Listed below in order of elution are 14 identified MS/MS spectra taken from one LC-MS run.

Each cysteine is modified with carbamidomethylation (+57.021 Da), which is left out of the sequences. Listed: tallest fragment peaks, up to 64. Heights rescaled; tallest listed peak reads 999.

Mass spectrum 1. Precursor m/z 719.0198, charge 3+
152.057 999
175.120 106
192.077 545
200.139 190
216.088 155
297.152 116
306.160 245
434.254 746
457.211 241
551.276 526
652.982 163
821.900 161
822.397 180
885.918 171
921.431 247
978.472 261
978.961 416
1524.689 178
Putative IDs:
- AKNAQEAHECIRPTDMRK - 0.90
Modified residues: only the fixed ones
Bond coverage: 5 of 17
Matched peaks: y3 434.25 | y13^2 821.90 | y14^2 885.92 | y15^2 921.43 | y16^2 978.47 | b2 200.14 | b3-NH3 297.15 | y13^2 iso1 822.40

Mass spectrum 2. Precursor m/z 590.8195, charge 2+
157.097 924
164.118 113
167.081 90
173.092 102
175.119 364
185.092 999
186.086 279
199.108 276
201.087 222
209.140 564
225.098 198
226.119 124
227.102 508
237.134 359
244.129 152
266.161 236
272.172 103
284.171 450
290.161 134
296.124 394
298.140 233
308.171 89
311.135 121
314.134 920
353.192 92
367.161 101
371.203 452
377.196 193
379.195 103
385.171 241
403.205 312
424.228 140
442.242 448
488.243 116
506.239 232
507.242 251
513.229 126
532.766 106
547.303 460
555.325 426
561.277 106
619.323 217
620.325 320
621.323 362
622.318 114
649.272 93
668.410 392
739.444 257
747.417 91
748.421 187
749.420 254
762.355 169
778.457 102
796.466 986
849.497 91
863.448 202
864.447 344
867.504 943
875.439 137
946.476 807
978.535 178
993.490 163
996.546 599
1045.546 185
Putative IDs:
- SPEAGALLASHK - 0.99
Modified residues: none
Bond coverage: 10 of 11
Matched peaks: y2 284.17 | y3 371.20 | y4 442.24 | y5 555.33 | y6 668.41 | y7 739.44 | y8 796.47 | y9 867.50 | y10 996.55 | y11^2 547.30 | b2 185.09 | b3 314.13 | b4 385.17 | b6 513.23 | y2-H2O 266.16 | y3-H2O 353.19 | y4-H2O 424.23 | y8-H2O 778.46 | y9-H2O 849.50 | y10-H2O 978.54 | b2-H2O 167.08 | b3-H2O 296.12 | b4-H2O 367.16 | a2 157.10 | EA-CO internal 173.09 | PE-CO internal 199.11 | EA internal 201.09 | SH internal 225.10 | PE internal 227.10 | PEA internal 298.14
Probably co-isolated: HVAIIMDGNGR, charge 2, m/z 591.81; its peaks: y1 175.12 | b2 237.13 | b3 308.17 | y4 403.21 | y6 649.27 | y7 762.36 | y8 875.44 | y9 946.48 | y10 1045.55

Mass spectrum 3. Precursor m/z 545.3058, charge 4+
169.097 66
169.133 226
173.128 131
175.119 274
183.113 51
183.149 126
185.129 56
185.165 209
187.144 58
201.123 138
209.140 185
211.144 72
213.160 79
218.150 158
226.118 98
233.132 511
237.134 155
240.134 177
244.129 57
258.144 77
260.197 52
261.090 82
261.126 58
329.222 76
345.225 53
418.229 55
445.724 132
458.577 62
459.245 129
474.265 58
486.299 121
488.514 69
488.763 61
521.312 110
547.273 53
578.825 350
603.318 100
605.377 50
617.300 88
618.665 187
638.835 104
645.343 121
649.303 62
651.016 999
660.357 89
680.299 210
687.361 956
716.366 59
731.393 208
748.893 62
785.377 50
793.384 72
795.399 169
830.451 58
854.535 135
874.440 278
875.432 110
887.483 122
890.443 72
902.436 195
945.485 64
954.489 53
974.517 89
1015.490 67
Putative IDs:
- VKPPLRSEDDRQAVIEAVR - 0.90
Modified residues: none
Bond coverage: 7 of 18
Matched peaks: y1 175.12 | y3 345.23 | y4 474.27 | y9^2 521.31 | y10^2 578.83 | y16^3 618.67 | y17^3 651.02 | y17^4 488.51 | b2-NH3 211.14 | b11-NH3^2 638.84 | y17^4 iso1 488.76

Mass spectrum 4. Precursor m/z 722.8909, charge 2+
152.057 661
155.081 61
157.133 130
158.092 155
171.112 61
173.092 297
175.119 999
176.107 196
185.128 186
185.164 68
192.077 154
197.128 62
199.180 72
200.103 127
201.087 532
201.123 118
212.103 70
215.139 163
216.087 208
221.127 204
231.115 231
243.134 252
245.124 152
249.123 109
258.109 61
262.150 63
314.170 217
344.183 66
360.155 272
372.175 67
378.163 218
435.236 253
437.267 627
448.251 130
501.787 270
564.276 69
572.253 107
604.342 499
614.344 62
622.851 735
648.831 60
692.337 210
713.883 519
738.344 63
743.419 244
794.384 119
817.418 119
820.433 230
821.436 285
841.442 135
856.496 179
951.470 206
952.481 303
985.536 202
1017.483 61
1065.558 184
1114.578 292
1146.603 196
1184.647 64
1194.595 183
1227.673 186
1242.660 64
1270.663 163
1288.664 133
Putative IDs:
- AEIEEIRGVSVSR - 0.99
Modified residues: none
Bond coverage: 8 of 12
Matched peaks: y1 175.12 | y2 262.15 | y4 448.25 | y6 604.34 | y8^2 437.27 | y9^2 501.79 | y11^2 622.85 | b2 201.09 | b3 314.17 | b5 572.25 | b7 841.44 | b12 1270.66 | y1-NH3 158.09 | y2-NH3 245.12 | y7-NH3 743.42 | y8-NH3 856.50 | y9-NH3 985.54 | y10-NH3 1114.58 | y11-NH3 1227.67 | y11-NH3^2 614.34 | a2 173.09 | a12 1242.66 | parent-H2O^2 713.88 | EI-CO internal 215.14 | EI internal 243.13 | EIE internal 372.18

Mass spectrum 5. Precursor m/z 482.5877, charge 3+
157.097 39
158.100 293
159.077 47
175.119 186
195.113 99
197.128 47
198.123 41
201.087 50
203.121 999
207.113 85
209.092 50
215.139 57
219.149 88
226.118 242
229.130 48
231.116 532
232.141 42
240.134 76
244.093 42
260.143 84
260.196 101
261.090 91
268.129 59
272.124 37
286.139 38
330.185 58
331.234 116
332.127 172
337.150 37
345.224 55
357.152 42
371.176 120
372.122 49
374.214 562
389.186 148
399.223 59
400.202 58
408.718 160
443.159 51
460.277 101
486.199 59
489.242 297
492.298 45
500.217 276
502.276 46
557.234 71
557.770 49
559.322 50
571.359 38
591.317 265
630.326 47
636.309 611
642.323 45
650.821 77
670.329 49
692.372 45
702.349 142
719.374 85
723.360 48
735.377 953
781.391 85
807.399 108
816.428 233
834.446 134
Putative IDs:
- MKELQPQMEALK - 0.99
Modified residues: none
Bond coverage: 8 of 11
Matched peaks: y2 260.20 | y3 331.23 | y4 460.28 | y5 591.32 | y6 719.37 | y7 816.43 | y7^2 408.72 | b2 260.14 | b3 389.19 | b5 630.33 | y6-NH3 702.35 | y7-NH3^2 400.20 | b3-H2O 371.18

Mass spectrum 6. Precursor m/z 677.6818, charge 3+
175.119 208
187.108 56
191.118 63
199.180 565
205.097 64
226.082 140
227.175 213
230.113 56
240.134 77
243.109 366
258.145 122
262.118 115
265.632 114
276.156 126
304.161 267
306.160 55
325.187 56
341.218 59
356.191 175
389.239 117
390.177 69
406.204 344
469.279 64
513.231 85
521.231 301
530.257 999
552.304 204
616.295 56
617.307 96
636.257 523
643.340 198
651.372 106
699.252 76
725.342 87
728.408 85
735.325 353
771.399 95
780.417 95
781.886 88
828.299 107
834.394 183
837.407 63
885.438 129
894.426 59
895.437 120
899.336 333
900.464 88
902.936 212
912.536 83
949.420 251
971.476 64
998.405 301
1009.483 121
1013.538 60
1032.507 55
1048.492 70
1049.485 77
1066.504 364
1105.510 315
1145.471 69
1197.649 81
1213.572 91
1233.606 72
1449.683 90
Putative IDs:
- IINQLSEKGVDVVDDSSGR - 0.99
Modified residues: none
Bond coverage: 14 of 18
Matched peaks: y1 175.12 | y4 406.20 | y5 521.23 | y6 636.26 | y7 735.33 | y8 834.39 | y9 949.42 | y10 1048.49 | y11 1105.51 | y12 1233.61 | y12^2 617.31 | y14 1449.68 | y14^2 725.34 | y15^2 781.89 | y17^2 902.94 | b2 227.18 | b3 341.22 | b4 469.28 | b11 1197.65 | y16-NH3^2 837.41 | y17-NH3^2 894.43 | b7-H2O 780.42 | a2 199.18 | EK-H2O internal 240.13 | NQ internal 243.11 | EK internal 258.15 | INQ internal 356.19
Probably co-isolated: TDETHDEAVFNQIPEER, charge 3, m/z 677.31; its peaks: y2 304.16 | y4 530.26 | y5 643.34 | y6 771.40 | b7 828.30 | y7 885.44 | b8 899.34 | b9 998.41 | y8 1032.51 | b10 1145.47

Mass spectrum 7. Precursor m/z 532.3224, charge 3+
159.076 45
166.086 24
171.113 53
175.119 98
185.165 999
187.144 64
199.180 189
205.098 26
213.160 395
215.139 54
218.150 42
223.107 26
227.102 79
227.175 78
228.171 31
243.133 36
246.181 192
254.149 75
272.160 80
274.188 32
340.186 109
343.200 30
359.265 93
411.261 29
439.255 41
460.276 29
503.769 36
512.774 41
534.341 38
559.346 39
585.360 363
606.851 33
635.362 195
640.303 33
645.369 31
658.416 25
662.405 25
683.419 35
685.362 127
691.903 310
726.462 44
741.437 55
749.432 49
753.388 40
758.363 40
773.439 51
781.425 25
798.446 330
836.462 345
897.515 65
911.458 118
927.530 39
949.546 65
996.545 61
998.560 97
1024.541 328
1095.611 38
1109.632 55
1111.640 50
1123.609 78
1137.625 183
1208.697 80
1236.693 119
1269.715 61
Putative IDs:
- IVIGTLAARDPELVK - 0.99
Modified residues: none
Bond coverage: 10 of 14
Matched peaks: y2 246.18 | y3 359.27 | y5 585.36 | y8 927.53 | y9 998.56 | y10 1111.64 | y11^2 606.85 | y12 1269.72 | y12^2 635.36 | y13^2 691.90 | y14^2 741.44 | b2 213.16 | b12 1236.69 | y2-H2O 228.17 | a2 185.17 | a12 1208.70 | GT internal 159.08 | IG internal 171.11 | TL-CO internal 187.14 | TL internal 215.14 | PE internal 227.10 | EL internal 243.13 | IGT-H2O internal 254.15 | IGT internal 272.16 | PEL internal 340.19 | GTLA internal 343.20 | PELV internal 439.26

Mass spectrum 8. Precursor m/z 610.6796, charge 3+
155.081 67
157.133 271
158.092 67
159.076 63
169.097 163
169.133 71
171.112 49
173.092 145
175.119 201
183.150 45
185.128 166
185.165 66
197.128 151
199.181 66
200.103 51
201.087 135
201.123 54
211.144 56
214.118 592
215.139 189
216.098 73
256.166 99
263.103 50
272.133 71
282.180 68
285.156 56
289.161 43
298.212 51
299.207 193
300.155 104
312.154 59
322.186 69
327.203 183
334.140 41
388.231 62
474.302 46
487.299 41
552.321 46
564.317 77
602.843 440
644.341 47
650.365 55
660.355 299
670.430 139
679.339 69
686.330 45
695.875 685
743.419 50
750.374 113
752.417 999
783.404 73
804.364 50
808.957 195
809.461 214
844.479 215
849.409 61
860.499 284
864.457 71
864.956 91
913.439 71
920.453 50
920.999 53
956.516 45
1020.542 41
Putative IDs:
- AAAILADTSRPLYVVGGR - 0.99
Modified residues: none
Bond coverage: 13 of 17
Matched peaks: y1 175.12 | y3 289.16 | y4 388.23 | y5 487.30 | y6 650.37 | y8 860.50 | y10^2 552.32 | y11^2 602.84 | y12^2 660.36 | y13^2 695.88 | y14^2 752.42 | y15^2 808.96 | y16^2 844.48 | b3 214.12 | b4 327.20 | y1-NH3 158.09 | y3-NH3 272.13 | y14-H2O^2 743.42 | a4 299.21 | AI-CO internal 157.13 | PL-CO internal 183.15 | AI internal 185.13 | PL internal 211.14 | AAI internal 256.17 | AIL internal 298.21 | LAD internal 300.16 | y15^2 iso1 809.46

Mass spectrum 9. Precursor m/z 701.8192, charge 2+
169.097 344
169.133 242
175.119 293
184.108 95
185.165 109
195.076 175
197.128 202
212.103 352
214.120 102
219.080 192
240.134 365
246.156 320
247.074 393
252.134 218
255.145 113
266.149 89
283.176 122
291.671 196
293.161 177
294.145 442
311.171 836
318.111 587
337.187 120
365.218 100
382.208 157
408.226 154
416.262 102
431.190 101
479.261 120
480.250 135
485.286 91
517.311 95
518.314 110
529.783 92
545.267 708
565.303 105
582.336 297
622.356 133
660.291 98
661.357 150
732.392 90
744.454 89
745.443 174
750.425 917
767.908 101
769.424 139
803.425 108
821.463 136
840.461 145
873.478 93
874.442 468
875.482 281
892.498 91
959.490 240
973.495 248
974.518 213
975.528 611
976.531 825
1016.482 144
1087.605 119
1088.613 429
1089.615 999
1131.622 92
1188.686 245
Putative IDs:
- ADDNM(ox)AFSGLAFK - 0.90
Modified residues: oxidation on M5
Bond coverage: 4 of 12
Matched peaks: y3 365.22 | y6 622.36 | y7 769.42 | y8 840.46

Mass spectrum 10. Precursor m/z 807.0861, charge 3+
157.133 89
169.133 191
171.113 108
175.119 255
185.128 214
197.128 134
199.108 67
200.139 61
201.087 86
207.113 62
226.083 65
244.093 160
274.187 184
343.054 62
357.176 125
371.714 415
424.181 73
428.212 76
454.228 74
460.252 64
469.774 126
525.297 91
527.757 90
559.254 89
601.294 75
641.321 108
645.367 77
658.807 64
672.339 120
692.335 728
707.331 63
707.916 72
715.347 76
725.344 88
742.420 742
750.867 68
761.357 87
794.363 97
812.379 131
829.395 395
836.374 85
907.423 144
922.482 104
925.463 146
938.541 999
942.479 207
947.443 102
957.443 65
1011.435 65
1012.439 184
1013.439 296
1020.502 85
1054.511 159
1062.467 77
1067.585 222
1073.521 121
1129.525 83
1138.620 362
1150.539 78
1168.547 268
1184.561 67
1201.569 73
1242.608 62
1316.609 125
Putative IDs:
- TPGGPDSLSLENIAEPVPGKGEVR - 0.98
Modified residues: none
Bond coverage: 14 of 23
Matched peaks: y1 175.12 | y2 274.19 | y4 460.25 | y6 645.37 | y7 742.42 | y7^2 371.71 | y9 938.54 | y9^2 469.77 | y10 1067.59 | y11 1138.62 | b2 199.11 | b8 725.34 | b9 812.38 | b10 925.46 | b11 1054.51 | b12 1168.55 | b8-H2O 707.33 | b9-H2O 794.36 | b12-H2O 1150.54 | a2 171.11 | PV-CO internal 169.13 | PV internal 197.13 | AE internal 201.09 | EN-H2O internal 226.08 | EN internal 244.09 | LEN internal 357.18 | PGGPD internal 424.18 | ENIA internal 428.21
Probably co-isolated: IAIDQMLHPYAGER, charge 2, m/z 807.41; its peaks: b2 185.13 | b6 672.34 | y6 692.34 | y7 829.40 | b8 922.48 | y8 942.48 | y9 1073.52 | y11 1316.61

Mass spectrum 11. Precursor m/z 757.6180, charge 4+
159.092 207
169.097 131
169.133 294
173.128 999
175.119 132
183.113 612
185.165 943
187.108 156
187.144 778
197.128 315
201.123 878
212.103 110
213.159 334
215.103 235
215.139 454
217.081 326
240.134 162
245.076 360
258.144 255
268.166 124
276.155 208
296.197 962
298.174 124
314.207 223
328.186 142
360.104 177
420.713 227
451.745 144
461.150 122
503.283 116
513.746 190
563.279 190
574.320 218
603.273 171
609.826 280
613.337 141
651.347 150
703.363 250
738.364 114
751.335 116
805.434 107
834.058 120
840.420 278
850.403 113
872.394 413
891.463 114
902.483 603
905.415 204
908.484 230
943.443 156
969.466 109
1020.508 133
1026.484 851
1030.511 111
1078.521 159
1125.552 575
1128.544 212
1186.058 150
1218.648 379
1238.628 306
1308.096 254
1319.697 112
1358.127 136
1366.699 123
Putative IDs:
- VTLVDEDTDEEKTWQIVGEHEANIEK - 0.99
Modified residues: none
Bond coverage: 18 of 25
Matched peaks: y2 276.16 | y4 503.28 | y5 574.32 | y6 703.36 | y7 840.42 | y7^2 420.71 | y8 969.47 | y9 1026.48 | y9^2 513.75 | y10 1125.55 | y10^2 563.28 | y11 1238.63 | y12 1366.70 | y15^2 891.46 | y17^2 1020.51 | y19^2 1128.54 | y20^2 1186.06 | y21^3 834.06 | y22^2 1308.10 | y22^3 872.39 | y23^3 905.42 | b2 201.12 | b3 314.21 | y2-H2O 258.14 | b2-H2O 183.11 | b3-H2O 296.20 | b16-NH3^2 943.44 | a2 173.13 | LV-CO internal 185.17 | VD-CO internal 187.11 | TL-CO internal 187.14 | TL-H2O internal 197.13 | LV internal 213.16 | VD internal 215.10 | TL internal 215.14 | DT internal 217.08 | DE internal 245.08 | LVD internal 328.19 | DED internal 360.10 | DEDT internal 461.15 | imm W 159.09

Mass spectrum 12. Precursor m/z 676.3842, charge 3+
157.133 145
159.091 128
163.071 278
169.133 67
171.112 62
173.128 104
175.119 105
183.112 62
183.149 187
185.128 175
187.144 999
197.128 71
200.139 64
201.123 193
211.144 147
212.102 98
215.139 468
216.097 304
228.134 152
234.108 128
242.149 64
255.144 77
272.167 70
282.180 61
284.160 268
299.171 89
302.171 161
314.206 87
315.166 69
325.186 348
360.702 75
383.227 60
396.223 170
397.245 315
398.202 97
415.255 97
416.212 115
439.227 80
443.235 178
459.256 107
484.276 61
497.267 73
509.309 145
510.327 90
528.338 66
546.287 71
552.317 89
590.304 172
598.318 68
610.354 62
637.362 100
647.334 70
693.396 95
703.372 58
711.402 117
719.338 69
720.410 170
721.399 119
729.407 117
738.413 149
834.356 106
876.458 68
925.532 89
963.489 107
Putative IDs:
- TISLISGGLTPLANLQTIAGS - 0.90
Modified residues: none
Bond coverage: 7 of 20
Matched peaks: y2 163.07 | y3 234.11 | b2 215.14 | b3 302.17 | b4 415.26 | b5 528.34 | b8 729.41 | y3-H2O 216.10 | b2-H2O 197.13 | b3-H2O 284.16 | b4-H2O 397.25 | b5-H2O 510.33 | b8-H2O 711.40 | b10-H2O 925.53 | a2 187.14 | LA-CO internal 157.13 | GL internal 171.11 | IS-CO internal 173.13 | IS-H2O internal 183.11 | PL-CO internal 183.15 | LA internal 185.13 | IS internal 201.12 | PL internal 211.14 | LQ internal 242.15 | PLA internal 282.18 | LAN internal 299.17 | ISL internal 314.21 | ISGG internal 315.17 | TPLA internal 383.23 | PLAN internal 396.22 | PLANL internal 509.31 | PLANLQ internal 637.36
Probably co-isolated: INPLNPVDLVIDHSVMIDEFGNPR, charge 4, m/z 676.85; its peaks: y1 175.12 | b2 228.13 | b3 325.19 | y4 443.24 | b5 552.32 | y5 590.30

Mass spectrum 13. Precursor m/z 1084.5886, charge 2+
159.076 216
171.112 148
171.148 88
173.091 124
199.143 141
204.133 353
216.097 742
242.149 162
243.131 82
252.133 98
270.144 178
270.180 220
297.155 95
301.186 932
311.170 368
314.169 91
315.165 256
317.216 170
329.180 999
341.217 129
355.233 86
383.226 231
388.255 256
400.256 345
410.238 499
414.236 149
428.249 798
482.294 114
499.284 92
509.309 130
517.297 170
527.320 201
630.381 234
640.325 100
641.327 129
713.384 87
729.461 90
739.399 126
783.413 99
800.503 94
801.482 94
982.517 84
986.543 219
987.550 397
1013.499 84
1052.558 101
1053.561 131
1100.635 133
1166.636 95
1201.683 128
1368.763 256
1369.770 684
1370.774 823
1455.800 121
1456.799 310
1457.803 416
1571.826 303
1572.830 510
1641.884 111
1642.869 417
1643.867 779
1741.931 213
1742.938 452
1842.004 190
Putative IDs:
- SAGIVVADSPATLGEAVLEAIGK - 0.99
Modified residues: none
Bond coverage: 13 of 22
Matched peaks: y2 204.13 | y3 317.22 | y4 388.26 | y5 517.30 | y6 630.38 | y10 986.54 | y14 1368.76 | y15 1455.80 | y17 1641.88 | b2 159.08 | b3 216.10 | b4 329.18 | b5 428.25 | b6 527.32 | b8 713.38 | y5-H2O 499.28 | b4-H2O 311.17 | b5-H2O 410.24 | b6-H2O 509.31 | a4 301.19 | a5 400.26 | AGI internal 242.15 | PAT-H2O internal 252.13 | PAT internal 270.14 | GIV internal 270.18 | LEA internal 314.17 | AGIV internal 341.22 | PATL internal 383.23

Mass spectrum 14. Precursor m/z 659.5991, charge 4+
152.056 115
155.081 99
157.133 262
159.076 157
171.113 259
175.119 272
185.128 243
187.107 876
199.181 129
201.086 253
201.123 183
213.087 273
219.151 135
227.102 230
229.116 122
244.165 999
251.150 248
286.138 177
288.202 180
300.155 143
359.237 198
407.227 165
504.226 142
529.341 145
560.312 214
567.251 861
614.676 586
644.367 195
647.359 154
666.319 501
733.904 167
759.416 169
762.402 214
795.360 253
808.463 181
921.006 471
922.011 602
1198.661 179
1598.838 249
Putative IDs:
- HLSNDVEPEVVEALREAVVAAYPK - 0.90
Modified residues: none
Bond coverage: 7 of 23
Matched peaks: y2 244.17 | y3 407.23 | y12^2 644.37 | y17^2 921.01 | b2 251.15 | b5 567.25 | b6 666.32 | b7 795.36 | VEA internal 300.16

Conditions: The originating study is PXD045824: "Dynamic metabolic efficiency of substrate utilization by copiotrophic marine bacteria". The study covers Alteromonas macleodii and Ruegeria pomeroyi DSS-3. Sample details: strain: DSS-3; material: cells; medium: glucose + acetate. Digestion was done with trypsin. The data come from Orbitrap Fusion.